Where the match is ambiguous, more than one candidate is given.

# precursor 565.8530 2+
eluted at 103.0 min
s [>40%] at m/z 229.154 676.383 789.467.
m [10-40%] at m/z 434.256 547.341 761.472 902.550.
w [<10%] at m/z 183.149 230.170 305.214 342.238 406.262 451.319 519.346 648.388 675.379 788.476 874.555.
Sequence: [+304.2071]-ELEIIPL
Conf.: confident, 98%
Other candidates: nothing close
Modified residues: a TMTpro tag on the N-terminus
Chemical formula: C47[13C]7H92N8[15N]2O15
Theoretical neutral mass: 1129.6919 Da
Mass error: -0.4 ppm
Matched intensity: 98%
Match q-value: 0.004
Species: Rattus norvegicus
Neutral mass: 1129.691 Da
Ion assignments: {"y2+": 229.15, "y3+": 342.24, "b1+": 434.26, "b2+": 547.34, "b3+": 676.38, "b4+": 789.47, "b5+": 902.55, "a1+": 406.26, "a2+": 519.35, "a3+": 648.39, "a4+": 761.47, "a5+": 874.56, "cleaved tag": 305.21}

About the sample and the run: Taxonomy: Rattus norvegicus. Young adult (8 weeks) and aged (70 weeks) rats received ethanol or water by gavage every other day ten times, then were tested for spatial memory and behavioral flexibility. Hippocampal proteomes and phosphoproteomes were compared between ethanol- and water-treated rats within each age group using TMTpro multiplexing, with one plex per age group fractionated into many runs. Digestion protease: trypsin. The experiment used Q Exactive HF as its mass spectrometer.